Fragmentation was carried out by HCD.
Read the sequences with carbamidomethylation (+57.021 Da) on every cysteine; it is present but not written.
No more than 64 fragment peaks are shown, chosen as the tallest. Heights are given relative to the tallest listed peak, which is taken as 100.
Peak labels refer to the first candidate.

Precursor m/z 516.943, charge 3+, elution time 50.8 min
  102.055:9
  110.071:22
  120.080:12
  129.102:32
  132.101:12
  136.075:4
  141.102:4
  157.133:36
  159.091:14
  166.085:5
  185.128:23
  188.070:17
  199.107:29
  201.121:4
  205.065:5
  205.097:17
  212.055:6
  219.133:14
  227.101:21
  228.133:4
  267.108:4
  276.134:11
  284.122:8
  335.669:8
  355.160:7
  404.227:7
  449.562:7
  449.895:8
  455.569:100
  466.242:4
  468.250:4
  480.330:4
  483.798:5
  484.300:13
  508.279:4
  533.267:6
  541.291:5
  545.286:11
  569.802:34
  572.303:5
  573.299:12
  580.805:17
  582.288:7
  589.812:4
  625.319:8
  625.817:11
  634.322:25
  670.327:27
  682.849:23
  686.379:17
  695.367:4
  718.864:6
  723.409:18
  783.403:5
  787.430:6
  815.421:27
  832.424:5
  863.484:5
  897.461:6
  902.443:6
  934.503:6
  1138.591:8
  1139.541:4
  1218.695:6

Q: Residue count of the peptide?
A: 14 residues in total.

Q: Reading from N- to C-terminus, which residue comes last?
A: Tryptophan (W)

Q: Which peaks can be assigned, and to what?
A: 102.06 imm E; 110.07 imm H; 157.13 a2; 159.09 imm W; 185.13 b2; 205.10 y1; 276.13 y2; 284.12 internal PEG; 335.67 y5(2+); 355.16 internal APEG; 404.23 y3; 455.57 y12(3+); 466.24 internal HEKA; 468.25 b5; 533.27 y4; 541.29 y9(2+); 569.80 y10(2+); 573.30 b11(2+); 582.29 internal PEGALN; 625.32 y11-H2O(2+); 625.82 y11-NH3(2+); 634.32 y11(2+); 670.33 y5; 682.85 y12(2+); 783.40 y6; 897.46 y7; 1138.59 y10

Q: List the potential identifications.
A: LAPEGALNIHEKAW (prob. 99%)